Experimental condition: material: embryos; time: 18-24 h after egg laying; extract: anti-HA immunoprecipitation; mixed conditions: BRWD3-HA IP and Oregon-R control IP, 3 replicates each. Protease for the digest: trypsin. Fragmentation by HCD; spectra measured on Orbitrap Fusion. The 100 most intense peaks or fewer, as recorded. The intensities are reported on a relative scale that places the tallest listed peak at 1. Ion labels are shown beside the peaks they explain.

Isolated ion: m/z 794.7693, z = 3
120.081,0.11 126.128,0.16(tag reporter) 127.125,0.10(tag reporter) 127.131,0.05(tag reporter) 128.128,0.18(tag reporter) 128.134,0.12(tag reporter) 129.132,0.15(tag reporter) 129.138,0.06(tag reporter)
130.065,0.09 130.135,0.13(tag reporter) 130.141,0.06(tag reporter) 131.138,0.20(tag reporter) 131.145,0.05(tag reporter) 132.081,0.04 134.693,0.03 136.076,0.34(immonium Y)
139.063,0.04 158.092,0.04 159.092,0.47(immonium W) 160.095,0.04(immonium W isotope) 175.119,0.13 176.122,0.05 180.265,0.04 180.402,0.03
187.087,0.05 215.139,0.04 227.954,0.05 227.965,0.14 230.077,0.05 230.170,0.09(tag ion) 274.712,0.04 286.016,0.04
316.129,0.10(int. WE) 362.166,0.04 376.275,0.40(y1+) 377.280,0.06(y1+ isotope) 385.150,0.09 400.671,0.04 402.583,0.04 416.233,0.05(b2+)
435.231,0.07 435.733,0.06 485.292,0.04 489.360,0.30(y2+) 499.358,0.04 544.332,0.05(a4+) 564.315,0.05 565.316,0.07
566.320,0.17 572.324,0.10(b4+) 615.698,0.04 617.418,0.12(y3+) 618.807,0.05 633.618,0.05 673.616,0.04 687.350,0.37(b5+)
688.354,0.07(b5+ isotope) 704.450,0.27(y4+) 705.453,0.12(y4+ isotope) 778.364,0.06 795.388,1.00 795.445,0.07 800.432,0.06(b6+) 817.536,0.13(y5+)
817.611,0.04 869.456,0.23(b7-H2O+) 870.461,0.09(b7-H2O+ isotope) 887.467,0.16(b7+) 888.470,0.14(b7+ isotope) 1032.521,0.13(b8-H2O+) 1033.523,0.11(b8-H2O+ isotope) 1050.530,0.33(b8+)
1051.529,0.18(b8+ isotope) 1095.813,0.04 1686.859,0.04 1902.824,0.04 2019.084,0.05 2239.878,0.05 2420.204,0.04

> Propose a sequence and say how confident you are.
(+229.16)-ADGVDISYWESLLSQLK(+229.16)
Probability correct: 0.99
Not ruled out: nothing close

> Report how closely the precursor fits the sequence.
Compared with the calculated m/z (794.7701), the error amounts to -1.0 ppm.

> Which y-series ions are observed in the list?
y1, y2, y3, y4 and y5.

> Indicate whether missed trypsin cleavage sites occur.
No missed cleavages.